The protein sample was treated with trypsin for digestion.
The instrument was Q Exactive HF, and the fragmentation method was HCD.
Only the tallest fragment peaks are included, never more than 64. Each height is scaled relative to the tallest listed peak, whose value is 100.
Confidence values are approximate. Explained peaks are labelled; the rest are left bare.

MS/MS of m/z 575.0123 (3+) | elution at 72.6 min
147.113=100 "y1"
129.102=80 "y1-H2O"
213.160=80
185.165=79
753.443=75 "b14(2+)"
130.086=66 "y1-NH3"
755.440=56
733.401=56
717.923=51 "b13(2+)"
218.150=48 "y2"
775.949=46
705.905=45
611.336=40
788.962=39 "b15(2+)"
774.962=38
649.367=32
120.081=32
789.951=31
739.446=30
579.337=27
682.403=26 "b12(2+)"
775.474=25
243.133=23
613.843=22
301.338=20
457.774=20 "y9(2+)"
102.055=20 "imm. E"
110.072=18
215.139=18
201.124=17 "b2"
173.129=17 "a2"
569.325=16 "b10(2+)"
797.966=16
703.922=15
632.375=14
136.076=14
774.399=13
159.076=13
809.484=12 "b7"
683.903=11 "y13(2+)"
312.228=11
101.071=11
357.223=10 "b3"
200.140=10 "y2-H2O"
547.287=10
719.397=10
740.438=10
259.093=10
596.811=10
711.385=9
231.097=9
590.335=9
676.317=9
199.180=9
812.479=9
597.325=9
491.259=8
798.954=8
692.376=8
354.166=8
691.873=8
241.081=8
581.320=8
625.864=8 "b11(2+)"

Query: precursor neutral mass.
A neutral mass of 1722.015 Da follows from (m/z − 1.00728) × 3.

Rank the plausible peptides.
SIRPLLEGRDLLAAAK (0.99)